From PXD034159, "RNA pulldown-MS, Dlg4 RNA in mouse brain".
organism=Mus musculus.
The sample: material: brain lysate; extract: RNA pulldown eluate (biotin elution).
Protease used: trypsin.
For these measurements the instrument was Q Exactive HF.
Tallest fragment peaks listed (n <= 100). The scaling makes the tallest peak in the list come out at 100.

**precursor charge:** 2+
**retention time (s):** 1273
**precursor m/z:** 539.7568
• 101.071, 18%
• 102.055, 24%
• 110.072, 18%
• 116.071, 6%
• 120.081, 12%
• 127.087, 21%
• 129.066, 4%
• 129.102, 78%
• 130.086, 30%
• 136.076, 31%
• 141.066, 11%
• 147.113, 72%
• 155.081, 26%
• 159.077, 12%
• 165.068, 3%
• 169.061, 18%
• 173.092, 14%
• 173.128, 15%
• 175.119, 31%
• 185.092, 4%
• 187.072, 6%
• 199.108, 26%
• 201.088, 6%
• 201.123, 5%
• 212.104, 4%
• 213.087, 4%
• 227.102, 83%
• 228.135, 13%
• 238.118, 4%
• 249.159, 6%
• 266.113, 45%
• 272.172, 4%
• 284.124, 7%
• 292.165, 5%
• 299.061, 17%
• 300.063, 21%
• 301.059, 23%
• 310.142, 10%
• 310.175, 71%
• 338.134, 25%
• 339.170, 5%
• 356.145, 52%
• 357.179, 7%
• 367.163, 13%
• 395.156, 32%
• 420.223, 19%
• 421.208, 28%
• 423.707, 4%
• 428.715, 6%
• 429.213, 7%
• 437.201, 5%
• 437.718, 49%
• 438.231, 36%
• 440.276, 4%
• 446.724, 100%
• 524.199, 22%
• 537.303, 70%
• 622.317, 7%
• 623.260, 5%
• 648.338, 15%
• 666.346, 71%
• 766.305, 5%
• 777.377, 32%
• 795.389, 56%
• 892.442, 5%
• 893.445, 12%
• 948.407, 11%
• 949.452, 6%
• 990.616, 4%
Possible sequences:
* EGPEEVQYK - 99%
Modified residues: none
Formula: C47H71N11O18
Error: +1.1 ppm
Intensity explained: 80%
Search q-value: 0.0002
Taxon: Mus musculus
Observed mass: 1077.499 Da
Order not shown by the fragments: E1-G2
Ion assignments:
y7++	446.724
internal PE	227.102
y1-H2O	129.102
y1	147.113
y5	666.346
y2	310.175
y4	537.303
y6	795.389
internal PEE	356.145
y7-H2O++	437.718
b3-H2O	266.113
y3	438.231
y6-H2O	777.377
b4-H2O	395.156
imm(Y)	136.076
y1-NH3	130.086
y3-NH3	421.208
internal GP	155.081
internal PE-CO	199.108
internal PEE-H2O	338.134
a1	102.055
b5-H2O	524.199
internal GP-CO	127.087
y3-H2O	420.223
b2-H2O	169.061
imm(Q)	101.071
y5-H2O	648.338
internal VQ	228.135
a2	159.077
internal EVQ	357.179
b3	284.124
b2	187.072
y7	892.442
y2-H2O	292.165
b6-H2O	623.260